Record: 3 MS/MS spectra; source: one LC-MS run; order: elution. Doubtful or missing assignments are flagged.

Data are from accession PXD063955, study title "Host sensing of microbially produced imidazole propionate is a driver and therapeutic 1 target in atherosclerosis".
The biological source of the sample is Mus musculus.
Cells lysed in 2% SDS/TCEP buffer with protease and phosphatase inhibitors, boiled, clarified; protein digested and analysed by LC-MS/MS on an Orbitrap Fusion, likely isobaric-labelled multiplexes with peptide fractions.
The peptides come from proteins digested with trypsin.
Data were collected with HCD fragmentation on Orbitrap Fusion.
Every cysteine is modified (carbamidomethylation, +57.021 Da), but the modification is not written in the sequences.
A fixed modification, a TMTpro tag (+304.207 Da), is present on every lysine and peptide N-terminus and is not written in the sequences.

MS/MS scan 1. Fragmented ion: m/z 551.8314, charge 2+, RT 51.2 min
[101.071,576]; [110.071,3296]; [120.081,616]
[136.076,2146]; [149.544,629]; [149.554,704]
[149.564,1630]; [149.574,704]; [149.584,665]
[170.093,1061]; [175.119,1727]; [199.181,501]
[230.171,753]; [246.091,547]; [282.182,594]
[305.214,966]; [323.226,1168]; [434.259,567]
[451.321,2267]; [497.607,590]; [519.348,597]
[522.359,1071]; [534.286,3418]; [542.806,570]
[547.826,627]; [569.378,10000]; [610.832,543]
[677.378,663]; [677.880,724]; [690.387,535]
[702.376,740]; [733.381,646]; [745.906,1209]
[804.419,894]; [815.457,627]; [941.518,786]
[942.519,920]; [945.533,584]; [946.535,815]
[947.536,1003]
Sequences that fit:
#1 GGDPALIR | possible
Peak assignments: {"y1": 175.119, "internal-PAL": 282.182, "intact tag": 305.214, "b3": 534.286, "y5": 569.378, "b5": 702.376, "b6": 815.457}

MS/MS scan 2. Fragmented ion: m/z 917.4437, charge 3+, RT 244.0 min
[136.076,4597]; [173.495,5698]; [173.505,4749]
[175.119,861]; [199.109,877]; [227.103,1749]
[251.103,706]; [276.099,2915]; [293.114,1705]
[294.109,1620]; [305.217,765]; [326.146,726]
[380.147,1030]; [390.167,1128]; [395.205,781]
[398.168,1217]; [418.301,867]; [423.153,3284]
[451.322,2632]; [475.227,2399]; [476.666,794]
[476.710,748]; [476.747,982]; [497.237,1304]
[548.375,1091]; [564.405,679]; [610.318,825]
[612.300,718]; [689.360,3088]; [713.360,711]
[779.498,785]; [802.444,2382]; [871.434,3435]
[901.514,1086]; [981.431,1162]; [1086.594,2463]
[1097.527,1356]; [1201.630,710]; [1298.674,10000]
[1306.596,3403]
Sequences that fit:
#1 TFCGTPEYLAPEVLEDNDYGR | likely
Peak assignments: {"imm(Y)": 136.076, "y1": 175.119, "intact tag": 305.217, "internal-PEY": 390.167, "y3": 395.205, "b3": 713.360, "b5": 871.434, "y8": 981.431, "b7": 1097.527, "y11": 1306.596}

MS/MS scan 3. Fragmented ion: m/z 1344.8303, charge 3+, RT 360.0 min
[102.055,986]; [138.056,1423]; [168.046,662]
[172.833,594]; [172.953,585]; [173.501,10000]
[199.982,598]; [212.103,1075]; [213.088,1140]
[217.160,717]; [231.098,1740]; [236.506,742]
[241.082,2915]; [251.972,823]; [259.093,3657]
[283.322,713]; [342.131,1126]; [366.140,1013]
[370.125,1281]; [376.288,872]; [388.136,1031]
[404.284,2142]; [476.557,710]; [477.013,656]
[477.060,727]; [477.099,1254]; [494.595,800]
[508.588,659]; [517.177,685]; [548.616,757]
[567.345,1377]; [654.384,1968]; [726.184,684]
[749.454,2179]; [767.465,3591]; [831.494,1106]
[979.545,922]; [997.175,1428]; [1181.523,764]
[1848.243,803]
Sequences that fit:
#1 VYSLPDGT[Phospho]FSSEEDEEDEEEEEEEEEEEET[Phospho] | unlikely
#2 VYSLPDGTFS[Phospho]SEEDEEDEEEEEEEEEEEET[Phospho] | unlikely
#3 VYSLPDGTFSS[Phospho]EEDEEDEEEEEEEEEEEET[Phospho] | unlikely
#4 VYSLPDGT[Phospho]FSS[Phospho]EEDEEDEEEEEEEEEEEET | unlikely
These differ only in where the modification sits.
Peak assignments (top candidate): {"y1-H3PO4": 102.055, "y2-H3PO4": 231.098, "internal-EEE-H2O": 370.125, "a1": 376.288, "internal-EEE": 388.136, "b1": 404.284, "internal-EEEE": 517.177, "b2": 567.345, "b3": 654.384, "b4-H2O": 749.454, "b4": 767.465, "b6": 979.545}